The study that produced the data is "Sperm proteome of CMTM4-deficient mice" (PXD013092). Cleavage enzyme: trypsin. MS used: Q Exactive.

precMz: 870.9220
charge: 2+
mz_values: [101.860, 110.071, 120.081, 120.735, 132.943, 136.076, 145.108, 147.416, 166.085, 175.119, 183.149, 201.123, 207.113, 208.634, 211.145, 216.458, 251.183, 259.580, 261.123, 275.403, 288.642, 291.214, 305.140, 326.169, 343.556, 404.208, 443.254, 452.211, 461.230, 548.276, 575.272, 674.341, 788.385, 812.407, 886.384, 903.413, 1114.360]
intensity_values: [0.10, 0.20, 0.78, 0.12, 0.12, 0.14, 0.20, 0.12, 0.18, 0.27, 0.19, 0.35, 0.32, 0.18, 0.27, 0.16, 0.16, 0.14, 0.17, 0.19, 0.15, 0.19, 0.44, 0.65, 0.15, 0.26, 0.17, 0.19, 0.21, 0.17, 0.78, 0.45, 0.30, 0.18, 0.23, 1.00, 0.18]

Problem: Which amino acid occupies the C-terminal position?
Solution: Phenylalanine, F.

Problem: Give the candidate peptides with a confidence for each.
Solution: {"[+144.1021]-C[+57.0215]VGNVNDPIDLSFF": "99%"}

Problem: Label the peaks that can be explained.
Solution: 120.081 (imm(F)); 145.108 (cleaved tag); 166.085 (y1); 183.149 (int(PI-CO)); 201.123 (int(LS)); 211.145 (int(PI)); 305.140 (b1); 326.169 (int(DPI)); 404.208 (b2); 461.230 (b3); 575.272 (b4); 674.341 (b5); 788.385 (b6); 886.384 (b7-NH3); 903.413 (b7)

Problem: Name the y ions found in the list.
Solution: y1.

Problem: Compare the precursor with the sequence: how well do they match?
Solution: Theoretical m/z 870.9228; mass error -0.9 ppm.

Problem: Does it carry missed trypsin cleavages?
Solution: It has none.

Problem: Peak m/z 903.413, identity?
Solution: Ion b7 is the peak at m/z 903.413: the first 7 residues (CVGNVND), charge 1+.